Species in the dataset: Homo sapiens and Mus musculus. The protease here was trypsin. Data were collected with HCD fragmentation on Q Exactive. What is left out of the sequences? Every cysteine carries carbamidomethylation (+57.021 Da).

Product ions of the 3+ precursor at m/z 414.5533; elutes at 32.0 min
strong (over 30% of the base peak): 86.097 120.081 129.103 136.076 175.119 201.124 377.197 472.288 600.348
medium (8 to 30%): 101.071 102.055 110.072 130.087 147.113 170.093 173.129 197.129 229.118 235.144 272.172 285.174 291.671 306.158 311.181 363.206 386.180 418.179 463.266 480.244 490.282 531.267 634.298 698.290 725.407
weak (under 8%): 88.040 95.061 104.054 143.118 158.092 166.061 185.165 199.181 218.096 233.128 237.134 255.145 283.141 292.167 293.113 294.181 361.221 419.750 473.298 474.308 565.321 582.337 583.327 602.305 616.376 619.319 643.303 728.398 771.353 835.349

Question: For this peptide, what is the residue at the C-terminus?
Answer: The residue is arginine (R).

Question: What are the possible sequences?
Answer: NMASLGGHIVSR, 0.99

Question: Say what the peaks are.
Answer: 175.119: y1, 361.221: y3, 474.308: y4, 725.407: y7, 363.206: y7++, 419.750: y8++, 463.266: y9++, 158.092: y1-NH3, 218.096: a2, 86.097: imm L/I, 104.054: imm M, 110.072: imm H

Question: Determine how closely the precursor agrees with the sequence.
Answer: The error is +2.8 ppm, given a calculated m/z of 414.5522.

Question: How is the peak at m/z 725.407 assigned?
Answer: That peak, m/z 725.407, is y7: the last 7 residues (GGHIVSR), charge 1+.